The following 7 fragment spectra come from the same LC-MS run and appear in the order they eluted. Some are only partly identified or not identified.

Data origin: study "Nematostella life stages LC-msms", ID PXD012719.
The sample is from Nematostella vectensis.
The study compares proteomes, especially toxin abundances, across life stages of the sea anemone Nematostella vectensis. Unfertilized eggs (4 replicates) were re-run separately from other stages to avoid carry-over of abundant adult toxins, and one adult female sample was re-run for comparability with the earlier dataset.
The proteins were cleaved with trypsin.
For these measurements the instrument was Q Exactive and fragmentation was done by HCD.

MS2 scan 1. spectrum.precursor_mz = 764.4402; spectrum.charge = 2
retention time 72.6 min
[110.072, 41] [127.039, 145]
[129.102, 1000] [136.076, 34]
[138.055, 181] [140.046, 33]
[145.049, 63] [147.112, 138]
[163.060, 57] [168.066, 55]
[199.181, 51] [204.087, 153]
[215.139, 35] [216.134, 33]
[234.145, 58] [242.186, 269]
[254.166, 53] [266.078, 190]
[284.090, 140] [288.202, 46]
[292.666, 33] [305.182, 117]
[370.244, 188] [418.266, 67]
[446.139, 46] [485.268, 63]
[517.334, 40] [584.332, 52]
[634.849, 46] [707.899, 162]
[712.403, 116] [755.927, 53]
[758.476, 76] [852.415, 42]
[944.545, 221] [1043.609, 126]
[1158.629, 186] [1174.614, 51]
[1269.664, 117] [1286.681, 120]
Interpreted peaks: 147.112 = y1 +K, 234.145 = y2 +S, 305.182 = y3 +A, 418.266 = y4 +L, 517.334 = y5 +V, 758.476 = y7 +LQ, 944.545 = y9 +AD, 1043.609 = y10 +V, 1158.629 = y11 +D, 1286.681 = y12 +Q, 707.899 = y13²⁺ +K, 242.186 = b2 +LK, 370.244 = b3 +Q, 485.268 = b4 +D, 129.102 = y1-H2O, 216.134 = y2-H2O, 1269.664 = y12-NH3, 634.849 = y12-H2O²⁺, 755.927 = prec-NH3²⁺
Sequence: LKQDVADLQVLASK
Probability: 0.75

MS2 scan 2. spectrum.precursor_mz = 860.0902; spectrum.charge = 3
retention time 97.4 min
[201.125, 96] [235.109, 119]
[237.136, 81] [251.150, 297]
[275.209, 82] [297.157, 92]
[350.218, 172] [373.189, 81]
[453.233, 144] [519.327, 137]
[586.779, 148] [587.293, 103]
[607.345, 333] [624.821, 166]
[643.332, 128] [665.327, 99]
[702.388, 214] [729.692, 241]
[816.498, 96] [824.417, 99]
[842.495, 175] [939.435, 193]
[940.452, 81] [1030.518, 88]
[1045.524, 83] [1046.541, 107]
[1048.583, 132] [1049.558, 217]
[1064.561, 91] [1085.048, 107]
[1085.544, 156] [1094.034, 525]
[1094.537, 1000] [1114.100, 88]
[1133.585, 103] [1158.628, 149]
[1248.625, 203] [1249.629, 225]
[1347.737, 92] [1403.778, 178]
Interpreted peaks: 275.209 = y2 +KK, 519.327 = y4 +LM, 1064.561 = y9, 1248.625 = y11 +PS, 624.821 = y11²⁺, 1045.524 = y19²⁺, 1094.034 = y20²⁺ +P, 729.692 = y20³⁺, 665.327 = b12²⁺, 1046.541 = y9-H2O, 1133.585 = y10-H2O, 1085.048 = y20-H2O²⁺, 1085.544 = y20-NH3²⁺, 373.189 = b3-H2O, 235.109 = a2, 1094.537 = y20²⁺ iso1, 1249.629 = y11 iso1
Sequence: DFKPPGLN[+0.9840]ESKDPSEGIMDLMKK selected as M+1
Probability: 0.80

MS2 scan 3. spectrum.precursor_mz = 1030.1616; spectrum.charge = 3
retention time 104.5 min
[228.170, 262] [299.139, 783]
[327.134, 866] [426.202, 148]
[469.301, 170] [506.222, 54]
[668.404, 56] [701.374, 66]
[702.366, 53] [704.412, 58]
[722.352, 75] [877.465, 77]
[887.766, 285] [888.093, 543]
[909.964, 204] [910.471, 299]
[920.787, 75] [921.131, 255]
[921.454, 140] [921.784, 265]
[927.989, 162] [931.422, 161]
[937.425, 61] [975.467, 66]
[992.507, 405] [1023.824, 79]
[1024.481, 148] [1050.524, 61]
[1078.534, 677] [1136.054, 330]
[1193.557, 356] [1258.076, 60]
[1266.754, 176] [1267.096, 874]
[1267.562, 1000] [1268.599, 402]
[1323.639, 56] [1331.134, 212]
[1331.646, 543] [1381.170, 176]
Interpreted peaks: 668.404 = y6, 469.301 = y8²⁺ +IR, 704.412 = y12²⁺, 877.465 = y14²⁺ +WC[+57.0215], 927.989 = y15²⁺ +T, 992.507 = y16²⁺ +E, 1078.534 = y18²⁺ +GD, 1136.054 = y19²⁺ +D, 1193.557 = y20²⁺ +D, 1267.096 = y21²⁺ +F, 1331.134 = y22²⁺ +K, 887.766 = y22³⁺, 920.787 = y23³⁺ +V, 327.134 = b2 +YY, 426.202 = b3 +V, 701.374 = b5 +KF, 931.422 = b7 +DD, 1258.076 = y21-H2O²⁺, 299.139 = a2, 1023.824 = prec-NH3³⁺, 228.170 = int. VK, 506.222 = int. KFDD, 888.093 = y22³⁺ iso1, 1331.646 = y22²⁺ iso1
Sequence: YYVKFDDGDETWC[+57.0215]NLNEIRPVPLSR selected as M+2
Probability: 0.99
Theoretical neutral mass: 3085.4604 Da
Protein match: Tudor domain-containing protein (NEMVEDRAFT_v1g248415, A7T0X8)
Species: Nematostella vectensis

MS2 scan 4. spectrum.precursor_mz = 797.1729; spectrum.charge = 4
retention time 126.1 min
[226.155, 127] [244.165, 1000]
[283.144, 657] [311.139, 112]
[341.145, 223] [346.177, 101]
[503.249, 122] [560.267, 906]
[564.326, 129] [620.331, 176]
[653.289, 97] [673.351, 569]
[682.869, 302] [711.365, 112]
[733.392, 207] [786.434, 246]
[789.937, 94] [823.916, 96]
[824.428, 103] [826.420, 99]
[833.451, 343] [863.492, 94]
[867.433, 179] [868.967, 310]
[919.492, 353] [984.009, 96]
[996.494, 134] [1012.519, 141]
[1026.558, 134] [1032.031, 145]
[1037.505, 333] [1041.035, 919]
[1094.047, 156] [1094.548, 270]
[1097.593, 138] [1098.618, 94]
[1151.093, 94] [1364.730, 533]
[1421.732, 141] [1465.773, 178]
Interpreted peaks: 244.165 = y2 +PK, 503.249 = y5 +GSD, 560.267 = y6 +G, 673.351 = y7 +L, 786.434 = y8 +L, 620.331 = y13²⁺, 226.155 = y2-H2O, 341.145 = int. PGGE
Sequence: LVPAPVFSFYLNREPGASPGGELLLGGSDPK selected as M+1
Probability: 0.60

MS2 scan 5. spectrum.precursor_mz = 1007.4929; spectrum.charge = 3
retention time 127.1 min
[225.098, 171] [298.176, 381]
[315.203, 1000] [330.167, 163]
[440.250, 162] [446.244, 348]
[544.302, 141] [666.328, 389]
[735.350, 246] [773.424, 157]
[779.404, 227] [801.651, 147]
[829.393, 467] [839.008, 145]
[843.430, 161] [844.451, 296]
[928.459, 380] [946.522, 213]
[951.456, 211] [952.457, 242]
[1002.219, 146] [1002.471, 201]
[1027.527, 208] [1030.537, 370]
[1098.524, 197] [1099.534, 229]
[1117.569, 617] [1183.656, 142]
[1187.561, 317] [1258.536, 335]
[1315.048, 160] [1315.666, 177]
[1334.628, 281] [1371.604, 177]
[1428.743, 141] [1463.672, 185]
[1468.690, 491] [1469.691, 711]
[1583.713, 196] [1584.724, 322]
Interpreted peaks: 315.203 = y3 +PAK, 446.244 = y4 +M, 666.328 = y6 +GY, 829.393 = y7 +Y, 928.459 = y8 +V, 1027.527 = y9 +V, 1187.561 = y10 +C[+57.0215], 1334.628 = y11 +F, 1463.672 = y12 +E, 773.424 = b7, 844.451 = b8 +A, 1030.537 = b9 +W, 1117.569 = b10 +S, 1315.666 = b12 +PT, 1428.743 = b13 +L, 843.430 = b15²⁺ +QE, 298.176 = y3-NH3, 440.250 = int. PTLQ
Sequence: KGPIYDVAWSPTLQEFC[+57.0215]VVYGYMPAK selected as M+1
Probability: 0.70
Not ruled out: KGPIYDVAWSPTLQ[+0.9840]EFC[+57.0215]VVYGYMPAK (0.20)
Protein match: Eukaryotic translation initiation factor 2A (NEMVEDRAFT_v1g243561, A7S8G4)
Species: Nematostella vectensis

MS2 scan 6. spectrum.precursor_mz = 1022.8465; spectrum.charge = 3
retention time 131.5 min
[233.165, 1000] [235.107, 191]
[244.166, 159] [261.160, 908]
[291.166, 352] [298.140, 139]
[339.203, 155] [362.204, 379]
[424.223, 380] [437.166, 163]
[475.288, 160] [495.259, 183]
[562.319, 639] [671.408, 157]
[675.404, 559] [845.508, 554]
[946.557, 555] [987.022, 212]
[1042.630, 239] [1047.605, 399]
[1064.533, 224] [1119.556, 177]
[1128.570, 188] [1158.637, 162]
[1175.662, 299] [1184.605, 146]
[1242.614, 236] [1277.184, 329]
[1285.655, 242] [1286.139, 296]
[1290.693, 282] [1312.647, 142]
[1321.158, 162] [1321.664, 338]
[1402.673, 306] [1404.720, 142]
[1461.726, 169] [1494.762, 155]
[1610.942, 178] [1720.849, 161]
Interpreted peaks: 291.166 = y3 +SGK, 362.204 = y4 +A, 475.288 = y5 +L, 562.319 = y6 +S, 675.404 = y7 +I, 845.508 = y9 +GI, 946.557 = y10 +T, 1047.605 = y11 +T, 1175.662 = y12 +Q, 1290.693 = y13 +D, 1184.605 = y22²⁺, 1321.158 = y25²⁺ +ASD, 261.160 = b2 +FL, 424.223 = b3 +Y, 495.259 = b4 +A, 1158.637 = y12-NH3, 1119.556 = y21-NH3²⁺, 1312.647 = y25-NH3²⁺, 233.165 = a2, 235.107 = int. YA, 437.166 = int. YASD, 1321.664 = y25²⁺ iso1
Sequence: FLYASDIQSMDKFDLDQTTGIISLASGK selected as M+2
Probability: 0.98
Theoretical neutral mass: 3063.5111 Da

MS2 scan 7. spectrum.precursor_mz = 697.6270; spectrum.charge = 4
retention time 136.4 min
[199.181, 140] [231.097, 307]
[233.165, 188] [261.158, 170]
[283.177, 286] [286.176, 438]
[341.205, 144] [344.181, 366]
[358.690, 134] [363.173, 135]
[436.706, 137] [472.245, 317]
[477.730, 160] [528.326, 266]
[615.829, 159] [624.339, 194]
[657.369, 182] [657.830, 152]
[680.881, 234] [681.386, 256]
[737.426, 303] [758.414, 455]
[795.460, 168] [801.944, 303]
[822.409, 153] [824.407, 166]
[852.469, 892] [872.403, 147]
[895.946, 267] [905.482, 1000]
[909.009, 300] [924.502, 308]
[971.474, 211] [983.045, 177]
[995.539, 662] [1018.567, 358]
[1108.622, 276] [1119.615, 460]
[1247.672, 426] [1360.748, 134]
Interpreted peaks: 528.326 = y4, 657.369 = y5 +E, 758.414 = y6 +T, 905.482 = y7 +F, 1018.567 = y8 +I, 1119.615 = y9 +T, 1247.672 = y10 +Q, 624.339 = y10²⁺, 1360.748 = y11 +I, 680.881 = y11²⁺, 737.426 = y12²⁺ +L, 801.944 = y13²⁺ +E, 852.469 = y14²⁺ +T, 909.009 = y15²⁺ +L, 824.407 = b7, 971.474 = b8 +F, 657.830 = b11²⁺ +LTE, 615.829 = y10-NH3²⁺, 477.730 = b8-NH3²⁺, 231.097 = int. TE, 233.165 = int. FL-CO, 261.158 = int. FL, 283.177 = int. PK[+57.0215], 344.181 = int. LTE, 681.386 = y11²⁺ iso1
Sequence: VPK[+57.0215]QGPC[+57.0215]FLTELIQTIFTEQRPK
Probability: 0.50
Not ruled out: [+57.0215]-VPKQGPC[+57.0215]FLTELIQTIFTEQRPK (0.15)